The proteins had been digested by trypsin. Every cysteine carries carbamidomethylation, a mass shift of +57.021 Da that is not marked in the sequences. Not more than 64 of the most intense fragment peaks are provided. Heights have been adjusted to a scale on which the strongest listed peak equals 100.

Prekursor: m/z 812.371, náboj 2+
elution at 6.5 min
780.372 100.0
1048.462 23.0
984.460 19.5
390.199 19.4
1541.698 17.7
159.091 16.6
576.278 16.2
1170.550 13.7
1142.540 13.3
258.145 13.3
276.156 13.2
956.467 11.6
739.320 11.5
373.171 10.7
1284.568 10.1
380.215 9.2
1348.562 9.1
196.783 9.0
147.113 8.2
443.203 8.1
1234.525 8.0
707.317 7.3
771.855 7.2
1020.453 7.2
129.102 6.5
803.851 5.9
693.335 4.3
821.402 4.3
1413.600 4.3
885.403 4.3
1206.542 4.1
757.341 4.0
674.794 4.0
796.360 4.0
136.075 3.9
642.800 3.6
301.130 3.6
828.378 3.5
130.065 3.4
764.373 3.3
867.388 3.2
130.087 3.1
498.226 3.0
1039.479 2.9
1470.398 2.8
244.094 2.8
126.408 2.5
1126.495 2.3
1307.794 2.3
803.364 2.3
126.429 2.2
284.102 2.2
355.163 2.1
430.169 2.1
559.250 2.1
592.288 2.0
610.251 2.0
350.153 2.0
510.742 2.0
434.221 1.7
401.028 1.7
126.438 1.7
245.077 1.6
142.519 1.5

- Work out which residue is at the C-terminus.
  It is lysine (K).

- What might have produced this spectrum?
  {"RGM[Oxidation]HSATAGYWNEK": "very strong"}

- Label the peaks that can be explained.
  y1-18 (129.102), y1-17 (130.087), imm(Y) (136.075), y1 (147.113), imm(W) (159.091), internal-NE (244.094), y2-18 (258.145), y2 (276.156), internal-WN (301.130), internal-YW (350.153), y3-17 (373.171), y3 (390.199), internal-WNE (430.169), b9^2 (443.203), b4 (498.226), y4-17 (559.250), y4 (576.278), b12^2 (674.794), b13^2 (739.320), b7 (757.341), precursor-64^2 (780.372), y6 (796.360), precursor-18^2 (803.364), precursor-17^2 (803.851), b9-64 (821.402), b8 (828.378), y7 (867.388), b9 (885.403), b10-64 (984.460), y9 (1039.479), b10 (1048.462), b11-64 (1170.550), a11 (1206.542), b11 (1234.525)

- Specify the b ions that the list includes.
  b4, b7, b8, b9, b10, b11, b12 and b13.

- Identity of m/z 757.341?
  m/z 757.341 represents b7, namely the first 7 residues (RGMHSAT), charge 1+.

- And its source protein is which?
  Dynein light chain (SMACR_06309, A0A8S9A3J0), residues 75 to 88.

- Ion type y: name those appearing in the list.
  y1, y2, y3, y4, y6, y7 and y9.